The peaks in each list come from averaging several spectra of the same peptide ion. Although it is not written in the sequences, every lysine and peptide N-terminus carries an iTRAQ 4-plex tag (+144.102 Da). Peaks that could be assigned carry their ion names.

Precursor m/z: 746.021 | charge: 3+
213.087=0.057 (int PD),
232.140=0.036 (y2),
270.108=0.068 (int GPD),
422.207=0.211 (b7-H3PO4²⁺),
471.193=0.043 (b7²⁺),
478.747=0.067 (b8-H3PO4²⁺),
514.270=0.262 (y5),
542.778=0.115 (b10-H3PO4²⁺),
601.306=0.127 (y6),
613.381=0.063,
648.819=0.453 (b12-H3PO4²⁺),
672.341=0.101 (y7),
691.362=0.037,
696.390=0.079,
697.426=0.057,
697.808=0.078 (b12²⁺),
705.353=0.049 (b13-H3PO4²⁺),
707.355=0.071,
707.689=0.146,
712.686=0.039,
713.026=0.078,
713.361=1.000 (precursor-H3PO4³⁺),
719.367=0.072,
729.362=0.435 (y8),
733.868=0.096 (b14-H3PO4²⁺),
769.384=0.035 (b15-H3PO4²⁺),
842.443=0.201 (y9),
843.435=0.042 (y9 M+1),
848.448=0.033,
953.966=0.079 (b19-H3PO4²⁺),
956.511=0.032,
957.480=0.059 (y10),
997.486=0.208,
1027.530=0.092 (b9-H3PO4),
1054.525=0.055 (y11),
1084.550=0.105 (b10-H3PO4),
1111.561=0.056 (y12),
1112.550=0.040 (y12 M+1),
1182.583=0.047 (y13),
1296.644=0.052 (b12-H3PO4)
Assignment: S[+79.9663]AASREDLAGPDIGASPQGGR
How sure: 0.50
Other contenders: SAAS[+79.9663]REDLAGPDIGASPQGGR (0.50)
The fragments leave the site open.
Protein match: Ras-specific guanine nucleotide-releasing factor RalGPS2 (Ralgps2, Q9ERD6); Organism: Mus musculus

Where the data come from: The sample material stems from Mus musculus. The fragments were produced by HCD.